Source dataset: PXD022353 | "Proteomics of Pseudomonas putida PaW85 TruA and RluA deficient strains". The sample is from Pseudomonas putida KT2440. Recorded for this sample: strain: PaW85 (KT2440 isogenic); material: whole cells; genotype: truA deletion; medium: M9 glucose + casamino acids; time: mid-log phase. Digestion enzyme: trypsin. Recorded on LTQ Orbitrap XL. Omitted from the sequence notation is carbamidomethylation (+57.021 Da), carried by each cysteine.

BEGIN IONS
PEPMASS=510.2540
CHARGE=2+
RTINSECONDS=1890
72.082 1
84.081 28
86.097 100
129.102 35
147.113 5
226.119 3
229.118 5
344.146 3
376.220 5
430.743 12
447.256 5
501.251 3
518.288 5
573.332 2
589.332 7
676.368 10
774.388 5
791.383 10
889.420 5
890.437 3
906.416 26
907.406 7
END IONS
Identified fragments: 84.081 immonium K-NH3, 86.097 immonium L/I, 129.102 y1-H2O+, 147.113 y1+, 229.118 b2+, 344.146 b3+, 376.220 y3+, 447.256 y4+, 501.251 precursor-H2O++, 518.288 y5+, 589.332 y6+, 676.368 y7+, 791.383 y8+, 906.416 y9+
Leading candidate: LN[+0.9840]DSAAATQK
Certainty: 0.99
Mods: deamidation on N2
Precursor error: +0.3 ppm
Backbone bonds with an ion: 8 of 9
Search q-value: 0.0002
Protein match: Probable malate:quinone oxidoreductase 2 (mqo2, Q88NF9)
Protein positions: 477-486
Observed mass: 1018.493 Da
Order taken from the database: T8-Q9